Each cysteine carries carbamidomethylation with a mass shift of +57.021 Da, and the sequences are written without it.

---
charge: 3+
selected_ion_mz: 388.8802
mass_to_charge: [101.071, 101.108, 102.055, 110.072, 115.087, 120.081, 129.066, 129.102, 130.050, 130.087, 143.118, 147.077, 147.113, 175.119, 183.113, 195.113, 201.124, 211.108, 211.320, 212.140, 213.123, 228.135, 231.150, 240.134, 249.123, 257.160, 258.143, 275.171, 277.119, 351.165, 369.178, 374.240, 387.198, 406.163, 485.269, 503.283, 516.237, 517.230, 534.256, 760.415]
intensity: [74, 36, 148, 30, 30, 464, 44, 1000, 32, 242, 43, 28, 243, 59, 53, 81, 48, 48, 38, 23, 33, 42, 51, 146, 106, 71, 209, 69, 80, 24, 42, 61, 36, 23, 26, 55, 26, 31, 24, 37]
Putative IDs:
  KFEEKEVQK (99%)
Modifications: none
Chemical formula: C52H85N13O17
Calculated monoisotopic mass: 1163.6186 Da
Intensity explained: 71%
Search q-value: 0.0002
Organism: Cupriavidus necator
Residues the ladder does not order: K1-E3
Assigned peaks: 147.11 = y1; 275.17 = y2; 374.24 = y3; 503.28 = y4; 760.42 = y6; 534.26 = b4; 129.10 = y1-H2O; 130.09 = y1-NH3; 257.16 = y2-H2O; 258.14 = y2-NH3; 485.27 = y4-H2O; 517.23 = b4-NH3; 101.11 = a1; 406.16 = internal FEE; 101.07 = imm Q; 102.06 = imm E; 120.08 = imm F

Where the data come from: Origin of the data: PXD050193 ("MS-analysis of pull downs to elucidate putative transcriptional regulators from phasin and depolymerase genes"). Taxonomy: Cupriavidus necator H16. Promoter pull-down assays with crude protein extracts of a Ralstonia eutropha (Cupriavidus necator) H16-derived PHA copolymer-producing strain were used to find putative transcriptional regulators of the phasin gene phaP1 and the depolymerase genes phaZ3 and phaZ5. Extracts came from the growth phase (24 h, basal PHA) and the PHA-accumulation phase (72 h) on canola oil. Experimental condition: strain: Re2058/pCB113 (derived from H16); material: promoter pull-down eluate from crude protein extract; medium: mineral salts medium with canola oil and urea; treatment: promoter DNA pull-down. Protein digestion was performed with trypsin. Instrument used: Q Exactive HF. These are deconvoluted peaks, so an ion of higher charge, the precursor included, can appear at its 1+ m/z.